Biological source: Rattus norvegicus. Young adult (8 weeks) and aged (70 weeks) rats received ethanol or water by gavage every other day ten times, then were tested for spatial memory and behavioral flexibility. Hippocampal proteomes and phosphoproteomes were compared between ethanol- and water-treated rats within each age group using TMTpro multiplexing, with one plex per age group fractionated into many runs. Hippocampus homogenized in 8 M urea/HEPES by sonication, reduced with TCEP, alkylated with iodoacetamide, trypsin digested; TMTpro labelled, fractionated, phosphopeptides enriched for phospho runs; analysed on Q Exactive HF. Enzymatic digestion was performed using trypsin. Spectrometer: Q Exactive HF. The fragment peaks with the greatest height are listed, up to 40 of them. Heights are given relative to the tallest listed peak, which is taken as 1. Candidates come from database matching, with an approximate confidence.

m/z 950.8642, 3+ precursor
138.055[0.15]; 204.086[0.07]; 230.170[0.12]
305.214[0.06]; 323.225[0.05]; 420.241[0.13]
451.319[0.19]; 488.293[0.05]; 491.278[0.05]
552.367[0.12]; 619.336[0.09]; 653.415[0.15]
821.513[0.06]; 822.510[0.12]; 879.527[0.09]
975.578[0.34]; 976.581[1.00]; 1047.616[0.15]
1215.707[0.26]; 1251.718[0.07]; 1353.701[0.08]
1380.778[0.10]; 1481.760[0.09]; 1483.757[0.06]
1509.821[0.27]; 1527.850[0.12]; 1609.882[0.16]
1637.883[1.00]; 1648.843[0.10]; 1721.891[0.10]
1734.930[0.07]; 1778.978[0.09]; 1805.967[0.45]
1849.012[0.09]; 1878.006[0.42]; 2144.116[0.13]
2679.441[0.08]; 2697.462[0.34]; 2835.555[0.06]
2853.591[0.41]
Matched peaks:
y1	451.319
y2	552.367
y3	653.415
y7	975.578
y7++	488.293
b1	420.241
b2	491.278
b3	619.336
b6	1251.718
tag ion	305.214
Peptide: (tmtpro)-DAQAEK(tmtpro)QEQPAAPGPATTK(tmtpro)
Reliability: secure
Modifications: a TMTpro tag on the N-terminus, a TMTpro tag on K6 and a TMTpro tag on K19 | Chemical formula: C105[13C]21H207N27[15N]6O40 | Calculated mass: 2849.5705 Da | Bond coverage: 8 of 18 | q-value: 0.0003 | Protein: Cell cycle exit and neuronal differentiation protein 1 (Cend1, Q5FVI4) | Residues whose order the peaks leave open: A4-K6, Q7-A12, P13-A16